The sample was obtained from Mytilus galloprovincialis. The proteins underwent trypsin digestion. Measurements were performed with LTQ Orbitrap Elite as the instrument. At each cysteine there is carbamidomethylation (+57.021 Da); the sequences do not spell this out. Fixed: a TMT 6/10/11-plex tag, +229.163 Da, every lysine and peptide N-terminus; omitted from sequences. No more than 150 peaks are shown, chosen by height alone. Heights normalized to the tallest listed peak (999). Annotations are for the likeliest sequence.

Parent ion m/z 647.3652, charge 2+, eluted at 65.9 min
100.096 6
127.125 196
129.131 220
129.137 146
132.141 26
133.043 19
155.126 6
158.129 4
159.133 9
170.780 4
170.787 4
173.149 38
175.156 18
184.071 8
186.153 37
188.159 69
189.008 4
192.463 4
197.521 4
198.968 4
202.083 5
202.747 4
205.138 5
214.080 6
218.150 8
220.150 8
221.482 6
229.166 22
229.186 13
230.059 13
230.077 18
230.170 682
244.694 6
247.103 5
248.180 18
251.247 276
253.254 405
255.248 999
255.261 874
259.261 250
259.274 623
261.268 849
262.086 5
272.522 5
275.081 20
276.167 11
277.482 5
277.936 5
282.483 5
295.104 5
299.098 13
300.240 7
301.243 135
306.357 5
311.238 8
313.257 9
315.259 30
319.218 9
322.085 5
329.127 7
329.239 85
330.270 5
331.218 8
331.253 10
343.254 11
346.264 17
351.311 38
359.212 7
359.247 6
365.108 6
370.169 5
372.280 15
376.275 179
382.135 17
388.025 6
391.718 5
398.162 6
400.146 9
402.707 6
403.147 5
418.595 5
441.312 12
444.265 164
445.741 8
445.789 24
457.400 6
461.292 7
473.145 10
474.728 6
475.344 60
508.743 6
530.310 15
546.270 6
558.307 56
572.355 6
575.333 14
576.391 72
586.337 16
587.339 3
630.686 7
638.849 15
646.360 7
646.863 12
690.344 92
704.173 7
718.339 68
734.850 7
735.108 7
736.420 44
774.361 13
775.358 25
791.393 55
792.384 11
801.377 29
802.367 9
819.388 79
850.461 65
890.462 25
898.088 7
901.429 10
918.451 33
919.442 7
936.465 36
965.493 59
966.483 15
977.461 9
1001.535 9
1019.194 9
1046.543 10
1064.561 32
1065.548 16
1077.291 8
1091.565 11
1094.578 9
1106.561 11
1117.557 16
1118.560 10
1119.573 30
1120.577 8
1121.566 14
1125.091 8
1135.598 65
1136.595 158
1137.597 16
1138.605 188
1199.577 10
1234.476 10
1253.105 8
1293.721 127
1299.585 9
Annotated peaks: [(230.170, "tag ion"), (129.131, "reporter"), (127.125, "reporter"), (376.275, "y1"), (444.265, "b2"), (129.137, "reporter"), (301.243, "a1"), (1293.721, "prec"), (690.344, "a4"), (329.239, "b1"), (819.388, "b5"), (576.391, "y3"), (718.339, "b4"), (850.461, "y5"), (475.344, "y2"), (965.493, "y6"), (558.307, "b3"), (791.393, "a5"), (736.420, "y4"), (918.451, "b6"), (801.377, "b5-H2O"), (890.462, "a6"), (133.043, "imm C(cam)"), (530.310, "a3"), (638.849, "prec-NH3²⁺"), (901.429, "b6-NH3"), (802.367, "b5-NH3"), (359.247, "y1-NH3")]
Peptide: VDNCTVK
Confidence: near certain
PTMs: only the fixed ones
Formula: C49[13C]8H98N12[15N]2O17S
Precursor mass error: -0.4 ppm
Intensity explained: 32%
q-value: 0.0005
Observed mass: 1292.716 Da
Order taken from the database: none